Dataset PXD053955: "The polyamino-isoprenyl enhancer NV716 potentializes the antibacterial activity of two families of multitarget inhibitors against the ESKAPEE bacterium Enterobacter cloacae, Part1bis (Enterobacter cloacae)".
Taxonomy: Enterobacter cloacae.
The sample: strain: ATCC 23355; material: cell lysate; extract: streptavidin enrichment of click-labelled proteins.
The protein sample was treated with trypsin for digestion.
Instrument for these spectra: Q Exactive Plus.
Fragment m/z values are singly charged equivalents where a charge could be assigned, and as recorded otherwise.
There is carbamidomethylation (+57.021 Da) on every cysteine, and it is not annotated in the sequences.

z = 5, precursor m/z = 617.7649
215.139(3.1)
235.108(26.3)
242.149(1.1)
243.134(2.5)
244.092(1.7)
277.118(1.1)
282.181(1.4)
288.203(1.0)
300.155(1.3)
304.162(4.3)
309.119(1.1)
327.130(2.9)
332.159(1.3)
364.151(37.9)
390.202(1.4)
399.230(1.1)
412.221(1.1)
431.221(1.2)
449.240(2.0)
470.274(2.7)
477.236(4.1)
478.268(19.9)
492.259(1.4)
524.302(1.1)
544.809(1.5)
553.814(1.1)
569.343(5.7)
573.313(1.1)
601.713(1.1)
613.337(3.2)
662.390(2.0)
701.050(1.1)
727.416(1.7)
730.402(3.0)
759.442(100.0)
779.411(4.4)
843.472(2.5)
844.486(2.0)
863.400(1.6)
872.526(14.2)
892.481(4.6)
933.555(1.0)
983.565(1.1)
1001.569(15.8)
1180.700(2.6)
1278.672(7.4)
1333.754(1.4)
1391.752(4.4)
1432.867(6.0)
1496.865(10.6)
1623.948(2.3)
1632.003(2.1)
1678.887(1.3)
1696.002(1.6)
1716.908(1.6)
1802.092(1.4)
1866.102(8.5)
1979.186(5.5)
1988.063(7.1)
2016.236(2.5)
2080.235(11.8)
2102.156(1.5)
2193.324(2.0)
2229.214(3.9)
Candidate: VLHATQELITLGLAKPILIGRPSVIEM[Oxidation]R, strong, 90%
Mods: oxidation on M27
Elemental formula: C139H242N38O38S
Monoisotopic mass: 3083.7893 Da
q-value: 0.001
Stretches of unproven order: V1-E7, G12-L13, A14-K15, P16-R28
Fragment ions: y13 = 1496.865 | y15 = 1696.002 | y17 = 1866.102 | y17++ = 933.555 | y18 = 1979.186 | y19 = 2080.235 | y20 = 2193.324 | b7 = 779.411 | b7++ = 390.202 | b8 = 892.481 | b10++ = 553.814 | y13-CH4SO = 1432.867 | y15-CH4SO = 1632.003 | y19-CH4SO = 2016.236 | b10-H2O++ = 544.809